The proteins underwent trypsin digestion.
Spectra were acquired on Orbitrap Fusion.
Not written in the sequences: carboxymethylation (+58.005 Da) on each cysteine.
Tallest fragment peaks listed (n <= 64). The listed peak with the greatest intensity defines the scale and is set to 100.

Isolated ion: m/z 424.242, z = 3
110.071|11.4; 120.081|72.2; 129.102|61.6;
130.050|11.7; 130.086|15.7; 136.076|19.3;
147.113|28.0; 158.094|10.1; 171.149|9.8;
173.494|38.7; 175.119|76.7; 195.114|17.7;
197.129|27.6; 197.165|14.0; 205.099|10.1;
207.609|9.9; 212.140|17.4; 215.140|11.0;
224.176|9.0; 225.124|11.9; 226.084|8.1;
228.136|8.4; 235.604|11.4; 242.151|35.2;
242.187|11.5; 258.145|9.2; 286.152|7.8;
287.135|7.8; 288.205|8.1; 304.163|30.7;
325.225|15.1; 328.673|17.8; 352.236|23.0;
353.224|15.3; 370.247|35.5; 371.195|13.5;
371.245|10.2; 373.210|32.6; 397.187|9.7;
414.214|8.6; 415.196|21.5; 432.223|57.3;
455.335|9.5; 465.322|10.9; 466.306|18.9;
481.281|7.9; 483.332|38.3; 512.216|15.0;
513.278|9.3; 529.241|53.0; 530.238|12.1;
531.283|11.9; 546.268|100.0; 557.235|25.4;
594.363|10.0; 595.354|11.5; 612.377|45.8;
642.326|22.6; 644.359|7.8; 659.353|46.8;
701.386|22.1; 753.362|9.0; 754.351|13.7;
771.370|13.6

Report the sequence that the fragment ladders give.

For precursor m/z 424.242 and charge 3+: neutral mass 1269.704 Da.

y ions: C-terminus first, starting mass water plus a proton (19.018):
y1 175.119: +156.101 = R
y2 304.163: +129.044 = E
y3 432.223: +128.060 = Q
y4 546.268: +114.045 = N
y5 659.353: +113.085 = L/I
MH+ minus the last y ion: 611.36 = residues left unassigned

Series: b; read from: N-terminus; start: a proton (1.007):
b2 242.187: +241.180 = a gap, perhaps K + L/I
b3 370.247: +128.060 = Q
b4 483.332: +113.085 = L/I
b5 612.377: +129.045 = E

Result: (241.180 Da)QLELNQER, incomplete where a mass is shown. L is written for L/I.

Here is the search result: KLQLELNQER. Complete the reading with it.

241.180 Da is KL, whose residues add up to 241.179.
Peptide mass: 1269.704 Da (calculated).

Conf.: almost certain, 99%
Interpreted peaks: 158.094 [y1-NH3], 175.119 [y1], 207.609 [y3-H2O 2+], 224.176 [b2-H2O], 228.136 [internal LN], 242.151 [internal LQ], 242.187 [b2], 286.152 [y2-H2O], 287.135 [y2-NH3], 304.163 [y2], 352.236 [b3-H2O], 353.224 [b3-NH3], 370.247 [b3], 371.195 [internal QLE], 414.214 [y3-H2O], 415.196 [y3-NH3], 432.223 [y3], 455.335 [a4], 465.322 [b4-H2O], 466.306 [b4-NH3], 483.332 [b4], 529.241 [y4-NH3], 546.268 [y4], 594.363 [b5-H2O], 595.354 [b5-NH3], 612.377 [b5], 642.326 [y5-NH3], 659.353 [y5], 771.370 [y6-NH3]